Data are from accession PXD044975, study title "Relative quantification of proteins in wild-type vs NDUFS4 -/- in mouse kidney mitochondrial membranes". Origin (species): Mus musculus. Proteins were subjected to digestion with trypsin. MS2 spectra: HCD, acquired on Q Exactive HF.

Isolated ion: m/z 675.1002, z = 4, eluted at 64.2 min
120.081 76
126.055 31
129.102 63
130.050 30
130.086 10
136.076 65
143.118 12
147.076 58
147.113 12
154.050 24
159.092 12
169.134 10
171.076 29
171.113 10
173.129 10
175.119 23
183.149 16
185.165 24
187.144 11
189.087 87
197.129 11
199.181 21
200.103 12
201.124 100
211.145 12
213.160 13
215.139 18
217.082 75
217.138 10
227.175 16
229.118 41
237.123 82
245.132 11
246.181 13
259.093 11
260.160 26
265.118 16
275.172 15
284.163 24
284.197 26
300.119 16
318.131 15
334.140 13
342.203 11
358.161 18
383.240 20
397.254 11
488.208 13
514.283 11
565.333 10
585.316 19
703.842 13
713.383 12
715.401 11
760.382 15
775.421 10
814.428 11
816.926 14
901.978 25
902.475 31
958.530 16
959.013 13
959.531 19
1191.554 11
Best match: SETYSTLIGLLLSKDDFTQAMHVK
Confidence: 0.99
Chemical formula: C120H193N29O39S; Calculated mass: 2696.3731 Da; Mass error: -0.5 ppm; Matched intensity: 43%; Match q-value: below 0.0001; Protein: Leucine-rich PPR motif-containing protein, mitochondrial (Lrpprc, Q6PB66); Residues: 1066-1089; Protein's organism: Mus musculus; Termini: one end was not made by the enzyme
Fragment assignments:
120.081 76 F immonium
126.055 31 ?
129.102 63 y1-H2O
130.050 30 ?
130.086 10 y1-NH3
136.076 65 Y immonium
143.118 12 ?
147.076 58 ?
147.113 12 y1
154.050 24 ?
159.092 12 ?
169.134 10 ?
171.076 29 ?
171.113 10 ?
173.129 10 ?
175.119 23 ?
183.149 16 ?
185.165 24 ?
187.144 11 ?
189.087 87 a2
197.129 11 ?
199.181 21 ?
200.103 12 ?
201.124 100 ?
211.145 12 ?
213.160 13 ?
215.139 18 ?
217.082 75 b2
217.138 10 ?
227.175 16 ?
229.118 41 ?
237.123 82 ?
245.132 11 ?
246.181 13 y2
259.093 11 ?
260.160 26 ?
265.118 16 ?
275.172 15 ?
284.163 24 ?
284.197 26 internal LIG
300.119 16 b3-H2O
318.131 15 b3
334.140 13 ?
342.203 11 ?
358.161 18 ?
383.240 20 y3
397.254 11 ?
488.208 13 ?
514.283 11 y4
565.333 10 ?
585.316 19 y5
703.842 13 y12++
713.383 12 y6
715.401 11 ?
760.382 15 y13++
775.421 10 ?
814.428 11 y7
816.926 14 y14++
901.978 25 y16++
902.475 31 y16++ isotope
958.530 16 y17++
959.013 13 ?
959.531 19 ?
1191.554 11 y10